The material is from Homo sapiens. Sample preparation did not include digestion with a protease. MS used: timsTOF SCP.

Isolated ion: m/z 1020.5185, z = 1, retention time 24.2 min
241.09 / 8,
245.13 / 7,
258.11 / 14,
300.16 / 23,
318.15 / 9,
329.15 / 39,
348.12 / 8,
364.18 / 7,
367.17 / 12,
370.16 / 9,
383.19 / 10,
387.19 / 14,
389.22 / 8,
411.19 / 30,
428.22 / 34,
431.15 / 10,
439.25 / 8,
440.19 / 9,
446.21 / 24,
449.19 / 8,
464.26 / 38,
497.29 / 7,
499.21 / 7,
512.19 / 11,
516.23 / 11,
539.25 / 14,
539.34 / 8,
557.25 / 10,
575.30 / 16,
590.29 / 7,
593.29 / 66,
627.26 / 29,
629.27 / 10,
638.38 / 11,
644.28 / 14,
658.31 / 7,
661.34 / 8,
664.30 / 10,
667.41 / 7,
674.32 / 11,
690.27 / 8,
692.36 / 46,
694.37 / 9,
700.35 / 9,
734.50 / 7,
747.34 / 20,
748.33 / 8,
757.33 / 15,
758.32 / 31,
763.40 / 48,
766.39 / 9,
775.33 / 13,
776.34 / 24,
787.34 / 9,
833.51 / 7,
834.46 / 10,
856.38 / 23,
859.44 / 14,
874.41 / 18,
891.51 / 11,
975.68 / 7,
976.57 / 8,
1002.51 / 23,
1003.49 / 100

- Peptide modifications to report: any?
  No, none.

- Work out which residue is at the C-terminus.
  The residue is lysine (K).

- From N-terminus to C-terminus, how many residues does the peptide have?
  9 amino acid residues.

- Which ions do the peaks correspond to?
  464.26 (y4), 593.29 (y5 +E), 692.36 (y6 +V), 763.40 (y7 +A), 258.11 (b2 +QE), 329.15 (b3 +A), 428.22 (b4 +V), 557.25 (b5 +E), 644.28 (b6 +S), 775.33 (b7 +M), 874.41 (b8 +V), 575.30 (y5-H2O), 411.19 (b4-NH3), 539.25 (b5-H2O), 627.26 (b6-NH3), 757.33 (b7-H2O), 758.32 (b7-NH3), 856.38 (b8-H2O), 747.34 (a7), 1002.51 (prec-H2O), 1003.49 (prec-NH3), 300.16 (EAV internal), 318.15 (SMV internal), 348.12 (ESM internal), 387.19 (AVES internal), 748.33 (a7 M+1)

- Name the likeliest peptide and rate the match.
  #1 QEAVESMVK (prob. 99%)

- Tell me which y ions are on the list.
  y4, y5, y6 and y7.

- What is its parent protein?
  Protein FAM136A (FAM136A, Q96C01), residues 10 to 18.

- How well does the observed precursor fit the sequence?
  theoretical_mz=1020.5030; error=+15.2 ppm.